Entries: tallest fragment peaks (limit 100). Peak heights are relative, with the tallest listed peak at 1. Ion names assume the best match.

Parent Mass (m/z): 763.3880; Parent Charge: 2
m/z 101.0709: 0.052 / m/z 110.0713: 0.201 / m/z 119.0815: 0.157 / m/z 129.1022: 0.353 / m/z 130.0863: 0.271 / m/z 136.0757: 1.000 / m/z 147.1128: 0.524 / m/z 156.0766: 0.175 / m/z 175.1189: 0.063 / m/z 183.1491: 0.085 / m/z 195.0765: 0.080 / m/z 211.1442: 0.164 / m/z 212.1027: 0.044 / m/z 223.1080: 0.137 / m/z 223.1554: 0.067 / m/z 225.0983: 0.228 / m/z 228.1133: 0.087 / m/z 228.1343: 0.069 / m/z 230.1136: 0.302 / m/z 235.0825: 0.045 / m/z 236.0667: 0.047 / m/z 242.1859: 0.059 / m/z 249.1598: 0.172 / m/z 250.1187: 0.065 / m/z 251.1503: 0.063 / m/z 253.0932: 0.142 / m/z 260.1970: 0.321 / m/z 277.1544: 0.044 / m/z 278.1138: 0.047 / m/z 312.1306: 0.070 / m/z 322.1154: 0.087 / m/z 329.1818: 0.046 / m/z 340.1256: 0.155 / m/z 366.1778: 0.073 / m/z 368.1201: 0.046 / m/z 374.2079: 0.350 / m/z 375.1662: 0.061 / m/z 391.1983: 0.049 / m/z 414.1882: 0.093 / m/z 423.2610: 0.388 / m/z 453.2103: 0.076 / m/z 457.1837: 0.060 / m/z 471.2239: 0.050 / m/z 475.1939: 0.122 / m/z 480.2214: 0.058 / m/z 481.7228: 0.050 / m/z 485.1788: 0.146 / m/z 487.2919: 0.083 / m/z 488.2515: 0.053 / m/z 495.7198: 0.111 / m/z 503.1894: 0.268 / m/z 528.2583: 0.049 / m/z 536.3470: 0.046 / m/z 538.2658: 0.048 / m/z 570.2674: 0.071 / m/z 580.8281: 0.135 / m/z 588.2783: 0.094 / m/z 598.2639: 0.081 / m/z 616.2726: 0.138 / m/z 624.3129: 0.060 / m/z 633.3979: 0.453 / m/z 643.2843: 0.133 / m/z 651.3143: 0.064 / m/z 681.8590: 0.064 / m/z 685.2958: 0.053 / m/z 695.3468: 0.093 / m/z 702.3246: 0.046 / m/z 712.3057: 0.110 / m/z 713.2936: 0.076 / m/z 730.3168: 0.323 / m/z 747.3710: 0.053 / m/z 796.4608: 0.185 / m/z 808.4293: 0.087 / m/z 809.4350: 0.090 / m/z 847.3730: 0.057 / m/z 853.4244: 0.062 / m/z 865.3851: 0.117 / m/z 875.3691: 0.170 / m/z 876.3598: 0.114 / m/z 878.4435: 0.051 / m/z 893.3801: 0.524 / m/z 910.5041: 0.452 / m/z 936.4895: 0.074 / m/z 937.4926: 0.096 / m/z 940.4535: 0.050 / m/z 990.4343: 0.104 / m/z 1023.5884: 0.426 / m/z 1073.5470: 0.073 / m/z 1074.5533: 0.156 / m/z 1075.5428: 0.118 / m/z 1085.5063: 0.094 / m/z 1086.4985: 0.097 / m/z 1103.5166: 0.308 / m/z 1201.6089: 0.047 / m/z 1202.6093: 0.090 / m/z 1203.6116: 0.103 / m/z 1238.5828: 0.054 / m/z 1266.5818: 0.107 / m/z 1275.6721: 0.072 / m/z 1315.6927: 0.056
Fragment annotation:
| m/z | ion |
|---|---|
| 147.1128 | y1 |
| 260.1970 | y2 |
| 423.2610 | y3 |
| 536.3470 | y4 |
| 633.3979 | y5 |
| 796.4608 | y6 |
| 910.5041 | y7 |
| 1023.5884 | y8 |
| 580.8281 | y9++ |
| 1275.6721 | y10 |
| 681.8590 | y11++ |
| 503.1894 | b4 |
| 616.2726 | b5 |
| 730.3168 | b6 |
| 893.3801 | b7 |
| 990.4343 | b8 |
| 495.7198 | b8++ |
| 1103.5166 | b9 |
| 1266.5818 | b10 |
| 129.1022 | y1-H2O |
| 130.0863 | y1-NH3 |
| 242.1859 | y2-H2O |
| 485.1788 | b4-H2O |
| 598.2639 | b5-H2O |
| 712.3057 | b6-H2O |
| 713.2936 | b6-NH3 |
| 875.3691 | b7-H2O |
| 876.3598 | b7-NH3 |
| 1085.5063 | b9-H2O |
| 1086.4985 | b9-NH3 |
| 223.1080 | a2 |
| 475.1939 | a4 |
| 588.2783 | a5 |
| 702.3246 | a6 |
| 865.3851 | a7 |
| 1238.5828 | a10 |
| 183.1491 | internal PI-CO |
| 211.1442 | internal PI |
| 223.1554 | internal HI-CO |
| 225.0983 | internal N[Deamidated]H-CO |
| 228.1343 | internal IN |
| 249.1598 | internal IY-CO |
| 250.1187 | internal NY-CO |
| 251.1503 | internal HI |
| 253.0932 | internal N[Deamidated]H |
| 277.1544 | internal IY |
| 278.1138 | internal NY |
| 322.1154 | internal SN[Deamidated]H-H2O |
| 340.1256 | internal SN[Deamidated]H |
| 366.1778 | internal N[Deamidated]HI |
| 374.2079 | internal YPI |
| 375.1662 | internal NYP |
| 391.1983 | internal INY |
| 453.2103 | internal SN[Deamidated]HI |
| 480.2214 | internal N[Deamidated]HIN |
| 487.2919 | internal PIYI |
| 488.2515 | internal INYP |
| 528.2583 | internal HINY |
| 110.0713 | H immonium |
| 136.0757 | Y immonium |
Best hit: YSN[Deamidated]HINYPIYIK 0.99
Mods: deamidation on N3 | Monoisotopic mass: 1524.7613 Da | Stretches of unproven order: none

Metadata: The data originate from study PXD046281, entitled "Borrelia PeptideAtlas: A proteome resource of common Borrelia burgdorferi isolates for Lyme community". Source species: Borreliella burgdorferi. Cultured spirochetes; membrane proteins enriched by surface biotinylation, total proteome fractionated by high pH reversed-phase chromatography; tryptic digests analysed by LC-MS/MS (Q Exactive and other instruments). Sample details: run type: fraction series; strain: B31-5A4; extract: total proteome, high pH reversed-phase fractionation; fraction: fraction 6.